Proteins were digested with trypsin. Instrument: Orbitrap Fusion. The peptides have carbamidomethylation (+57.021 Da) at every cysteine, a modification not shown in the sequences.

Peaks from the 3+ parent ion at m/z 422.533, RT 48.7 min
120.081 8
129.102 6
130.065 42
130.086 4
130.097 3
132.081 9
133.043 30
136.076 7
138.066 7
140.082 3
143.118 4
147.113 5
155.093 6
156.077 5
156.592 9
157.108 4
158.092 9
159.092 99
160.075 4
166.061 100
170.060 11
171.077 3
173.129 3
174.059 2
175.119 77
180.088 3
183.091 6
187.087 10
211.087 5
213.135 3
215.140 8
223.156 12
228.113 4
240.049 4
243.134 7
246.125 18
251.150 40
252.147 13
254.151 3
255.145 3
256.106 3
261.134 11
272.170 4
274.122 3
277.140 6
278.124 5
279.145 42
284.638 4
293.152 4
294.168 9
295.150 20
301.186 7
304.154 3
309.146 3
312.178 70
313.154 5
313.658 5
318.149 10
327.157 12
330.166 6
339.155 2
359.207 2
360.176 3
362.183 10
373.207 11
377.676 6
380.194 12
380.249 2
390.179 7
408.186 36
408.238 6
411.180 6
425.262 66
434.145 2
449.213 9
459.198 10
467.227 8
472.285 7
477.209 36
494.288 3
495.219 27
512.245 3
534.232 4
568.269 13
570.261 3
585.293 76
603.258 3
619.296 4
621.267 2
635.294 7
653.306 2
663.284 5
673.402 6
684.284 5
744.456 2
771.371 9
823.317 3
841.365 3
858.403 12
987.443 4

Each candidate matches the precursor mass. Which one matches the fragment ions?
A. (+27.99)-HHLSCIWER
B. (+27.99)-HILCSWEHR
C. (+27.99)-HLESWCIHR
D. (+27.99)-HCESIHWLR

C, that is, (+27.99)-HLESWCIHR. Matched b and y fragment ions: 2 for A, 6 for B, 14 for C and 2 for D.

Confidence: 0.90
Peaks accounted for: [(166.06, "b1"), (159.09, "immonium W"), (175.12, "y1"), (585.29, "y4"), (312.18, "y2"), (425.26, "y3"), (279.15, "b2"), (251.15, "a2"), (408.19, "b3"), (477.21, "b4-H2O"), (133.04, "immonium C(cam)"), (495.22, "b4"), (295.15, "y2-NH3"), (246.13, "internal CI-CO"), (568.27, "y4-NH3"), (858.40, "y6"), (380.19, "a3"), (261.13, "b2-H2O"), (158.09, "y1-NH3"), (294.17, "y2-H2O"), (156.59, "y2^2"), (771.37, "y5"), (215.14, "internal LE-CO"), (467.23, "a4"), (138.07, "a1"), (390.18, "b3-H2O"), (243.13, "internal LE"), (377.68, "y5-NH3^2"), (408.24, "y3-NH3"), (330.17, "internal LES"), (411.18, "internal CIH"), (663.28, "b5-H2O"), (157.11, "y1-H2O"), (987.44, "y7"), (284.64, "y4-NH3^2"), (293.15, "y4^2"), (213.14, "y3^2"), (823.32, "b6-H2O"), (274.12, "internal CI")]